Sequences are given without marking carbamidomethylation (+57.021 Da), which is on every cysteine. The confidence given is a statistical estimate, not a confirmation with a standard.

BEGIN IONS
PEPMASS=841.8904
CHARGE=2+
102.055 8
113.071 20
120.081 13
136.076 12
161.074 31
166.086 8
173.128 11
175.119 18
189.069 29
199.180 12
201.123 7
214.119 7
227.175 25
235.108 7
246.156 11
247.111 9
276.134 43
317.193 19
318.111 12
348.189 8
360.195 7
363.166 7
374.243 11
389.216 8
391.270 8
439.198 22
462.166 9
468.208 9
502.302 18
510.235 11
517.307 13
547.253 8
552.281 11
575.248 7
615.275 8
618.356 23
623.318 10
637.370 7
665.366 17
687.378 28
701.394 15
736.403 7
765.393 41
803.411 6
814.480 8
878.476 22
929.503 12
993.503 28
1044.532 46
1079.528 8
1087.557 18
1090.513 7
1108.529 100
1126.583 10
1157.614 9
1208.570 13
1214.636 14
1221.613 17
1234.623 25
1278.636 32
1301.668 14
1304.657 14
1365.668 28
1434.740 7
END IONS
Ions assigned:
m/z 175.12: y1 +R
m/z 246.16: y2 +A
m/z 317.19: y3 +A
m/z 517.31: y5 +SL
m/z 618.36: y6 +T
m/z 765.39: y7 +M(+15.99)
m/z 878.48: y8 +I
m/z 993.50: y9 +D
m/z 1108.53: y10 +D
m/z 1221.61: y11 +I
m/z 1278.64: y12 +G
m/z 1365.67: y13 +S
m/z 189.07: b2 +GM
m/z 318.11: b3 +E
m/z 462.17: b5 +SG
m/z 575.25: b6 +I
m/z 701.39: y7-64
m/z 814.48: y8-64
m/z 929.50: y9-64
m/z 1044.53: y10-64
m/z 1090.51: y10-18
m/z 1157.61: y11-64
m/z 1214.64: y12-64
m/z 1301.67: y13-64
m/z 161.07: a2
m/z 547.25: a6
m/z 173.13: internal SL-28
m/z 201.12: internal SL
m/z 102.06: imm E
Proposed peptide: GMESGIDDIM(+15.99)TSLAAR [99%]
Bond coverage: 13 of 15
Observed mass: 1681.766 Da
Stretches of unproven order: G1-M2, S12-L13

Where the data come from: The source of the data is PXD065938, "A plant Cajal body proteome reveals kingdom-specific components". The material is from Nicotiana benthamiana. The sample: material: leaf nuclear fractions and isolated Cajal bodies; extract: fluorescence-activated sorted nuclei and particles, crosslink reversed; method: label-free, Orbitrap Exploris 480, top20 HCD; pooled peak list. Cleaved with trypsin. Fragment m/z values are singly charged equivalents where a charge could be assigned, and as recorded otherwise.